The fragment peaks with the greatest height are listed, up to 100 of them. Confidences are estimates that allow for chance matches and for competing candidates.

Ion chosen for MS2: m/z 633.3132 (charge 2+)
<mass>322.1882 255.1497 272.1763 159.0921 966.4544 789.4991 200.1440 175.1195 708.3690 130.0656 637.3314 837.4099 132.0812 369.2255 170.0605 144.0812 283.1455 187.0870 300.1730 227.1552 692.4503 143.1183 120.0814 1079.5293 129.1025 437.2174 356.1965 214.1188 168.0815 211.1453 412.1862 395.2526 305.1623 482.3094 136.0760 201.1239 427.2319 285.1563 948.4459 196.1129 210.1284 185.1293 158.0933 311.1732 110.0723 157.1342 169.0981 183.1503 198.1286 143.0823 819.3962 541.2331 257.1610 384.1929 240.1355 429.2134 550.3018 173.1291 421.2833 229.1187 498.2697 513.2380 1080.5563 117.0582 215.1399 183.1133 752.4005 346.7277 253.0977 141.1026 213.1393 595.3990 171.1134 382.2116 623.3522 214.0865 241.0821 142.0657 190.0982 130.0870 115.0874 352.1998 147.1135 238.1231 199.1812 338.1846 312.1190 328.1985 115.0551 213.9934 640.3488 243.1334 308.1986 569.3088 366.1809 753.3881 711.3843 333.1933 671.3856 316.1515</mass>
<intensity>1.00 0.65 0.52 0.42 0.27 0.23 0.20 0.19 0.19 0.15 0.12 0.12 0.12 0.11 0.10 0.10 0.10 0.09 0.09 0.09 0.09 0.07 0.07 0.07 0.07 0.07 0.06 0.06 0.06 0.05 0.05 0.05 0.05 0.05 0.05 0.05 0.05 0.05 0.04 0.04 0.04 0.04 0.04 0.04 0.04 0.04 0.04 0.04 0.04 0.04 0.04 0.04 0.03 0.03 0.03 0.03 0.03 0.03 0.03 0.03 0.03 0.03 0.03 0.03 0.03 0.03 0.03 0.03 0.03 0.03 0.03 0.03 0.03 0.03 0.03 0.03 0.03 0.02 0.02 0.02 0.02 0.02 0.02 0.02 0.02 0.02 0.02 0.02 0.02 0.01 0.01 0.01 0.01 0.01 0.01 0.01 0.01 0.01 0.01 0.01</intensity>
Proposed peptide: WLEEASIDFR
Reliability: firm
Theoretical neutral mass: 1264.6088 Da | Mass error: +2.4 ppm | Matched intensity: 47% | Bonds covered: 9 of 9 | Order not shown by the fragments: none
Ions assigned:
120.0814 → immonium F
158.0933 → y1-NH3
159.0921 → immonium W
173.1291 → int SI-CO
175.1195 → y1
183.1133 → int SI-H2O
201.1239 → int SI
215.1399 → int LE-CO
229.1187 → int ID
243.1334 → int LE
272.1763 → a2
300.1730 → b2
305.1623 → y2-NH3
316.1515 → int SID
322.1882 → y2
429.2134 → b3
437.2174 → y3
550.3018 → y4
637.3314 → y5
708.3690 → y6
819.3962 → y7-H2O
837.4099 → y7
948.4459 → y8-H2O
966.4544 → y8
1079.5293 → y9

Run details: The biological source of the sample is Homo sapiens. Proteins were subjected to digestion with trypsin. Precursor fragmentation: HCD.